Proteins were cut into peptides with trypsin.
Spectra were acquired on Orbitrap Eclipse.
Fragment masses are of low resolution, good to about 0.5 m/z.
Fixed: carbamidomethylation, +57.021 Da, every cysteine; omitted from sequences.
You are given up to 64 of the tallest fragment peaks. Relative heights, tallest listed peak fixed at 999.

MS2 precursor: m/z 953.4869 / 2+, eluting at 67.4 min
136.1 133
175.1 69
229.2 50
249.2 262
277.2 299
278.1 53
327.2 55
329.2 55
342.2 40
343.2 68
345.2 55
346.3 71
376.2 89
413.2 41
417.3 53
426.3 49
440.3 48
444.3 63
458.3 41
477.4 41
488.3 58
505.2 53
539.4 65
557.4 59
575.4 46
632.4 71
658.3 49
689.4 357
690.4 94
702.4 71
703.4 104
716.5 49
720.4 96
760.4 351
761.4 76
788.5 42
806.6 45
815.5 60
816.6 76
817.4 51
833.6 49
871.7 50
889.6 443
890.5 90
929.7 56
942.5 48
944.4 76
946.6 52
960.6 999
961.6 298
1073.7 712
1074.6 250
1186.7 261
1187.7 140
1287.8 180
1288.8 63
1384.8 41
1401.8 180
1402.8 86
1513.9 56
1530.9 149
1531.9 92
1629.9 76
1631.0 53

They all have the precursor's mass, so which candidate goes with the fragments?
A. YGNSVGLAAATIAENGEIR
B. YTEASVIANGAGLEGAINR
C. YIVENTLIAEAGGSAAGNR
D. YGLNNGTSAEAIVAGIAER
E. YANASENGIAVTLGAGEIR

Selected: C, YIVENTLIAEAGGSAAGNR.

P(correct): 0.99
Identified fragments:
y1 175.1
a2 249.2
b2 277.2
y3-NH3 329.2
y3 346.3
b3 376.2
y4 417.3
a4 477.4
y5 488.3
b4 505.2
y6-H2O 557.4
y6 575.4
y7 632.4
y8 689.4
y8 isotope 690.4
b6-H2O 702.4
b6-NH3 703.4
b6 720.4
y9 760.4
y9 isotope 761.4
y17-H2O²⁺ 806.6
b7-NH3 816.6
b7-NH3 isotope 817.4
b7 833.6
y10 889.6
y10 isotope 890.5
b8-NH3 929.7
y11-H2O 942.5
b8 946.6
y11 960.6
y11 isotope 961.6
y12 1073.7
y12 isotope 1074.6
y13 1186.7
y13 isotope 1187.7
y14 1287.8
y14 isotope 1288.8
y15-NH3 1384.8
y15 1401.8
y15 isotope 1402.8
y16-NH3 1513.9
y16 1530.9
y16 isotope 1531.9
y17 1629.9
y17 isotope 1631.0